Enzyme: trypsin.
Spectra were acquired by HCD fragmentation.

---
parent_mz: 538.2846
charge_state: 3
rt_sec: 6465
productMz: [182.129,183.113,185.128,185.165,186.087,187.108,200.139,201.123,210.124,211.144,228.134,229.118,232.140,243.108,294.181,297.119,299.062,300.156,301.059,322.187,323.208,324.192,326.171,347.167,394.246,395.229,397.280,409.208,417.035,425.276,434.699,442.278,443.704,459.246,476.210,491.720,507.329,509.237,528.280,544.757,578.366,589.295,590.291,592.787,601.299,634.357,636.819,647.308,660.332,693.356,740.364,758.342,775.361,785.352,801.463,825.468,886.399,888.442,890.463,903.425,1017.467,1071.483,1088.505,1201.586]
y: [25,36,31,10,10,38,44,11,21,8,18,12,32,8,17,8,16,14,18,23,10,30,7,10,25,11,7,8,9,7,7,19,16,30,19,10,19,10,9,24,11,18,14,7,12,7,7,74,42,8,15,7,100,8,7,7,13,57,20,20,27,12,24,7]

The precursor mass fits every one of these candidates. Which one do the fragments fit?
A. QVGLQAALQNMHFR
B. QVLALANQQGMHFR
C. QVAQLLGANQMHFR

QVLALANQQGMHFR, candidate B.

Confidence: 0.99
Fragment annotation: 322.187 = y(2), 459.246 = y(3), 590.291 = y(4), 647.308 = y(5), 775.361 = y(6), 903.425 = y(7), 1017.467 = y(8), 509.237 = y(8)^2, 1088.505 = y(9), 544.757 = y(9)^2, 1201.586 = y(10), 601.299 = y(10)^2, 636.819 = y(11)^2, 693.356 = y(12)^2, 228.134 = b(2), 758.342 = y(6)-NH3, 886.399 = y(7)-NH3, 443.704 = y(7)-NH3^2, 1071.483 = y(9)-NH3, 592.787 = y(10)-NH3^2, 210.124 = b(2)-H2O, 323.208 = b(3)-H2O, 324.192 = b(3)-NH3, 394.246 = b(4)-H2O, 395.229 = b(4)-NH3, 507.329 = b(5)-H2O, 578.366 = b(6)-H2O, 200.139 = a(2), 185.128 = internal LA, 186.087 = internal AN, 243.108 = internal NQ, 397.280 = internal VLAL